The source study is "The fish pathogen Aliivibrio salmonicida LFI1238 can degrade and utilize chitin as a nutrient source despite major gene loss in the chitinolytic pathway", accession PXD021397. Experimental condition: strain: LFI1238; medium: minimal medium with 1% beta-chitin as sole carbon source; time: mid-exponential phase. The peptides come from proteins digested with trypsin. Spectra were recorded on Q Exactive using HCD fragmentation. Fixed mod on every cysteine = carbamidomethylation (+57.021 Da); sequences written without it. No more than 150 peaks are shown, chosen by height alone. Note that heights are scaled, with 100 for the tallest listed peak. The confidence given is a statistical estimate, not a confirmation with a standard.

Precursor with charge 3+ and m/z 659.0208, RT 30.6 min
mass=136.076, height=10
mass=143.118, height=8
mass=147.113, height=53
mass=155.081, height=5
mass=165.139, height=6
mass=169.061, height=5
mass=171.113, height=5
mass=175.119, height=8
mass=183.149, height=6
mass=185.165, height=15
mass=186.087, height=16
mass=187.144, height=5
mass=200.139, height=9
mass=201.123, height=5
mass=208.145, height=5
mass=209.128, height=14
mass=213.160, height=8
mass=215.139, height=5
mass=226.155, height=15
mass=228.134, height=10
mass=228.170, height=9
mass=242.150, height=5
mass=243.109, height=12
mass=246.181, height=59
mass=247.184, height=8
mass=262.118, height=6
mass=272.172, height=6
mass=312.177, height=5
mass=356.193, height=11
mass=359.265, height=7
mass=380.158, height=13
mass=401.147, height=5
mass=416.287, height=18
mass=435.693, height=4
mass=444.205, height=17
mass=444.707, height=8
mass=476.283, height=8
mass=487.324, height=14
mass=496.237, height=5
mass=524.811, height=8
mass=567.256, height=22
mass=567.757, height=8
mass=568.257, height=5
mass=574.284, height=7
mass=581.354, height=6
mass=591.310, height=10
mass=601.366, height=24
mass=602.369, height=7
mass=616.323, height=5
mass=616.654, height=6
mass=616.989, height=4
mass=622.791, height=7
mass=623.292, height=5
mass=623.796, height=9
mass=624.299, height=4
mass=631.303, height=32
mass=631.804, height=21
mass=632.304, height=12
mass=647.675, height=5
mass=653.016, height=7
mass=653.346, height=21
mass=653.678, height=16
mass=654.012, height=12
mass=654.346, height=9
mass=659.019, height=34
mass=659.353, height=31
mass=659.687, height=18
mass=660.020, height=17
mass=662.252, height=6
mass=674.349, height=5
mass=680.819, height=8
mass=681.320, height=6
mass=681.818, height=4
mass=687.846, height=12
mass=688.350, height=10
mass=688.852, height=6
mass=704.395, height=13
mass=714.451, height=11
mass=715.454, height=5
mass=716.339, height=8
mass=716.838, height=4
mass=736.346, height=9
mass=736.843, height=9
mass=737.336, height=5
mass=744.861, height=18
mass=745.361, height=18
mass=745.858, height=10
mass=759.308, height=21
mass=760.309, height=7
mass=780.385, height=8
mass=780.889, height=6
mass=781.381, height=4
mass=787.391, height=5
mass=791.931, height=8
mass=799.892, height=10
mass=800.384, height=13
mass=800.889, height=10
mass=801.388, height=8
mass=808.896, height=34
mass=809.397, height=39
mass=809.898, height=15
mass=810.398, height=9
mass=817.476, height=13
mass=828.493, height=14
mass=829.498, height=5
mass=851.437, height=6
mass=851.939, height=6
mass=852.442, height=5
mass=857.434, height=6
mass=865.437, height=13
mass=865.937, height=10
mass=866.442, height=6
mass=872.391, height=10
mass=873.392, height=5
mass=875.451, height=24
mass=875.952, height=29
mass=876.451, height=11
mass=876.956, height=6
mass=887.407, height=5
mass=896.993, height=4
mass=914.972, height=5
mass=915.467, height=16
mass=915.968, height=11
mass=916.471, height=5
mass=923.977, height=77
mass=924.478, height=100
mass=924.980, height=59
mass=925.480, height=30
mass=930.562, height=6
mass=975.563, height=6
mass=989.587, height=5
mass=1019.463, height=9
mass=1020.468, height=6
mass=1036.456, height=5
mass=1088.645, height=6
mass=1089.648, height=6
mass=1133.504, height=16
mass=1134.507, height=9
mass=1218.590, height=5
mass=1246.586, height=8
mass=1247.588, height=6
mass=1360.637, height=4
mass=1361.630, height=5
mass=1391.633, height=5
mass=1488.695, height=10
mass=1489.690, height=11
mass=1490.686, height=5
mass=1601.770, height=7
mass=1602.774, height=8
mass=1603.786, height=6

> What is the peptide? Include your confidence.
1) KPGMDRSDLFNINAGIVK (prob. 0.99)

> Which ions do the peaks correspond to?
924.478	y17^2 iso1
923.977	y17^2
924.980	y17^2 iso2
246.181	y2
147.113	y1
809.397	b15^2 iso1
808.896	b15^2
659.019	precursor^3
631.303	b11^2
659.353	precursor^3 iso1
925.480	y17^2 iso3
875.952	y16^2 iso1
875.451	y16^2
601.366	y6
631.804	b11^2 iso1
653.346	precursor-17^3
416.287	y4
744.861	b13^2
659.687	precursor^3 iso2
745.361	b13^2 iso1
444.205	b8^2
660.020	precursor^3 iso3
186.087	internal NA
653.678	precursor-17^3 iso1
915.467	y17-17^2
226.155	b2
809.898	b15^2 iso2
185.165	internal IV-28
828.493	y8
487.324	y5
209.128	b2-17
800.384	b15-17^2
865.437	b16^2
687.846	b12^2
243.109	internal NAG
654.012	precursor-17^3 iso2
632.304	b11^2 iso2
876.451	y16^2 iso2
915.968	y17-17^2 iso1
356.193	internal INAG
714.451	y7
688.350	b12^2 iso1
865.937	b16^2 iso1
799.892	b15-18^2
800.889	b15-17^2 iso1
745.858	b13^2 iso2
228.134	internal NI
810.398	b15^2 iso3
736.346	b13-17^2
654.346	precursor-17^3 iso3
228.170	y2-18
736.843	b13-17^2 iso1
200.139	internal NI-28
143.118	internal GI-28
801.388	b15-17^2 iso2
247.184	y2 iso1
213.160	internal IV
780.385	b14^2
444.707	b8^2 iso1
653.016	precursor-18^3
359.265	y3
602.369	y6 iso1
622.791	b11-17^2
574.284	b10^2
866.442	b16^2 iso2
262.118	internal FN
1088.645	y10
616.654	y17^3 iso1
1089.648	y10 iso1
876.956	y16^2 iso3
780.889	b14^2 iso1
688.852	b12^2 iso2
975.563	y9
616.323	y17^3
829.498	y8 iso1
916.471	y17-17^2 iso2
914.972	b17^2
715.454	y7 iso1
155.081	internal PG
623.292	b11-17^2 iso1
208.145	b2-18
171.113	internal GI
242.150	internal AGI
401.147	internal PGMD
887.407	b8
616.989	y17^3 iso2
435.693	b8-17^2